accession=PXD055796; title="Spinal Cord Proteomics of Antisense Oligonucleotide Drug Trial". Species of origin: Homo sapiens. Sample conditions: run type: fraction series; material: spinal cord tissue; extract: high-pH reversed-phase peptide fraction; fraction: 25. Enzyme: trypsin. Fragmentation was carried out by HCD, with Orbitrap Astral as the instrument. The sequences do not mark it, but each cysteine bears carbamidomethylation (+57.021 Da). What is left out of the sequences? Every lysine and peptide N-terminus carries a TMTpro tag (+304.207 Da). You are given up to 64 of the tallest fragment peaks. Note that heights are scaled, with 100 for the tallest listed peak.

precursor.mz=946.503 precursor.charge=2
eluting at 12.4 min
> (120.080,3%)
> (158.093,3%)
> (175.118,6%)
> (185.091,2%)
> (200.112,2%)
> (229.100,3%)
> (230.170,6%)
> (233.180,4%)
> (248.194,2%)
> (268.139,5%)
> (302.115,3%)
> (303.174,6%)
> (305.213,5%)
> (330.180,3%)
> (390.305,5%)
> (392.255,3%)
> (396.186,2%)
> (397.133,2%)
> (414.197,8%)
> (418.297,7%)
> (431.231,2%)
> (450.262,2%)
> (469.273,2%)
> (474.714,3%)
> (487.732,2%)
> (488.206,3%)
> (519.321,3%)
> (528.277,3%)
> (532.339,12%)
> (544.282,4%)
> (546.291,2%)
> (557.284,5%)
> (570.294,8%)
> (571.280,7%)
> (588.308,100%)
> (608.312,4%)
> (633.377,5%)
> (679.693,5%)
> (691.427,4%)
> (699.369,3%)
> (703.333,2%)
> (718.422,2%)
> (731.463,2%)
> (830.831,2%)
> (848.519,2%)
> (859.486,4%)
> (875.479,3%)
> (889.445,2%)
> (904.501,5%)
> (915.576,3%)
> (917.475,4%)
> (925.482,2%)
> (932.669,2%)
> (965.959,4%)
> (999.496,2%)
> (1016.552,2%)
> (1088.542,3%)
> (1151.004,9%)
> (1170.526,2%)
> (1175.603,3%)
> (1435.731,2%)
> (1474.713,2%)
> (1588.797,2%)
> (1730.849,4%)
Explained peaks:
| m/z | ion |
|---|---|
| 175.118 | y1 |
| 303.174 | y2 |
| 588.308 | y5 |
| 703.333 | y6 |
| 889.445 | y8 |
| 1474.713 | y12 |
| 418.297 | b1 |
| 532.339 | b2 |
| 718.422 | b3 |
| 904.501 | b4 |
| 158.093 | y1-NH3 |
| 570.294 | y5-H2O |
| 571.280 | y5-NH3 |
| 390.305 | a1 |
| 414.197 | int(PTSQ) |
| 305.213 | cleaved tag |
Proposed sequence: LNWWVSVDPTSQR [99%]
Mods: only the fixed ones
Molecular formula: C80[13C]7H131N21[15N]2O24
Calculated mass: 1890.9913 Da
Intensity explained: 54%
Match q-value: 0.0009
Precursor neutral mass: 1890.991 Da
Order not fixed by the main ion series: S6-V7, P9-S11